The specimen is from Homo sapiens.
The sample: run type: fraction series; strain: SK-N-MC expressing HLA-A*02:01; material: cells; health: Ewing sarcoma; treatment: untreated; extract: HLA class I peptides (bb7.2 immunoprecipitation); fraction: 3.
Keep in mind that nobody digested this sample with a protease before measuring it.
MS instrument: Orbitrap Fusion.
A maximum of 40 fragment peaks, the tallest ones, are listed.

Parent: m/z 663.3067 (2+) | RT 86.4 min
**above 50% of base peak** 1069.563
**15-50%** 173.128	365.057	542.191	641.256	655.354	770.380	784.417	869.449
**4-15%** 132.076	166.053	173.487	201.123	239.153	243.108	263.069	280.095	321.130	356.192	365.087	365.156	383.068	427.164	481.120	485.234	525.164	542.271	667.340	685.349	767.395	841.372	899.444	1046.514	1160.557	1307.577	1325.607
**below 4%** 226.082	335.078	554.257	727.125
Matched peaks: y1 +M[Oxidation] at 166.053; y2 +N at 280.095; y3 +F at 427.164; y4 +D at 542.191; y5 +V at 641.256; y7 +SI at 841.372; b2 +NQ at 243.108; b3 +L at 356.192; b4 +E at 485.234; b6 +SI at 685.349; b7 +V at 784.417; b8 +D at 899.444; b9 +F at 1046.514; b10 +N at 1160.557; y2-NH3 at 263.069; y4-NH3 at 525.164; b2-NH3 at 226.082; b5-H2O at 554.257; b6-H2O at 667.340; b7-NH3 at 767.395; parent at 1325.607
Leading candidate: NQLESIVDFNM[Oxidation]
How sure: almost certain, 99%
Close rivals: none in contention
Modified residues: oxidation on M11
Calculated monoisotopic mass: 1324.5969 Da
Bonds covered: 8 of 10
Protein match: Zinc finger FYVE domain-containing protein 16 (ZFYVE16, Q7Z3T8)
Organism: Homo sapiens
Observed mass: 1324.599 Da
Stretches of unproven order: N1-Q2, S5-I6